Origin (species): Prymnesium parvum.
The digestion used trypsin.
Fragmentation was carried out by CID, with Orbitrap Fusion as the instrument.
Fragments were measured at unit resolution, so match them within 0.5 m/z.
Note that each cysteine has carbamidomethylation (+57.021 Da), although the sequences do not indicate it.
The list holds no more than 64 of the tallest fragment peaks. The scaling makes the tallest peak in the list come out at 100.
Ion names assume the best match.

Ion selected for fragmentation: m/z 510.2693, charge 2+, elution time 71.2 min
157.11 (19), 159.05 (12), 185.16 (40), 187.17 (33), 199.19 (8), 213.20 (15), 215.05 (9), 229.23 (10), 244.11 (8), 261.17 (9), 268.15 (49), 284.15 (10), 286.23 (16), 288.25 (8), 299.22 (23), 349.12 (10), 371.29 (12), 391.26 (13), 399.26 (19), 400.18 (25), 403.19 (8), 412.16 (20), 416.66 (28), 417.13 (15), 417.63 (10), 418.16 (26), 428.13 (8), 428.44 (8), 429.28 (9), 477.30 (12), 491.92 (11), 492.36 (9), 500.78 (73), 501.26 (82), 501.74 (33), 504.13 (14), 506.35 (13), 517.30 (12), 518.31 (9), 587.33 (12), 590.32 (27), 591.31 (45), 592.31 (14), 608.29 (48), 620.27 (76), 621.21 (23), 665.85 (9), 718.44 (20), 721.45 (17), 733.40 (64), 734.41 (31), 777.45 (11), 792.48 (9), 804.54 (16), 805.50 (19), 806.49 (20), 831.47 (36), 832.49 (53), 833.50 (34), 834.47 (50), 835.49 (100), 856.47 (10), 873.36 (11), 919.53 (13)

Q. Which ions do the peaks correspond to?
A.
349.12,y3
477.30,y4
608.29,y5
721.45,y6
835.49,y7
185.16,b2
299.22,b3
873.36,b8
261.17,y2-NH3
856.47,b8-NH3
157.11,a2
501.26,p-H2O^2

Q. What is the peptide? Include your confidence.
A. LANLMQAMK, 99%

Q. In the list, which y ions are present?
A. y3, y4, y5, y6 and y7.

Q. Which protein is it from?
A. Uncharacterized protein (AB1Y20_004817, A0AB34IZX8), residues 322 to 330.